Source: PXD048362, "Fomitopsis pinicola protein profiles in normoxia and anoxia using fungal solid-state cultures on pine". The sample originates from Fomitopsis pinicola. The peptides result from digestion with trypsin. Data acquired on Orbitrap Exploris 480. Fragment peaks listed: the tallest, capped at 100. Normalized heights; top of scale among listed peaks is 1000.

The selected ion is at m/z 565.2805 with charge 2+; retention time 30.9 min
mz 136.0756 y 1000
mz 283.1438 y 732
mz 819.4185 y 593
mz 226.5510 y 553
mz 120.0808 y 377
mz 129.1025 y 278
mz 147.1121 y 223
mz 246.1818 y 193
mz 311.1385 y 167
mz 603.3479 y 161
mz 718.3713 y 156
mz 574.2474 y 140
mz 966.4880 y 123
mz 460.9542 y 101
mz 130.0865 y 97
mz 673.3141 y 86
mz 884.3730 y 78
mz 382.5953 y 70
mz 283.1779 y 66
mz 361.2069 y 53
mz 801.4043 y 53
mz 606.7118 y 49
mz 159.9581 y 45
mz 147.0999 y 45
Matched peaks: 120.0808 (immonium F); 129.1025 (y_1-H2O); 130.0865 (y_1-NH3); 136.0756 (immonium Y); 147.1121 (y_1); 246.1818 (y_2); 283.1438 (a_2); 311.1385 (b_2); 361.2069 (y_3); 603.3479 (y_6); 718.3713 (y_7); 801.4043 (y_8-H2O); 819.4185 (y_8); 884.3730 (b_8); 966.4880 (y_9)
Peptide call: YFTDGGKDVK
Conf.: very high, 99%
PTMs: none | Error: +1.2 ppm | Share of listed intensity explained: 79% | Backbone bonds with an ion: 7 of 9 | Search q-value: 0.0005 | Neutral mass: 1128.546 Da | Termini: one end was not made by the enzyme | Stretches of unproven order: G5-K7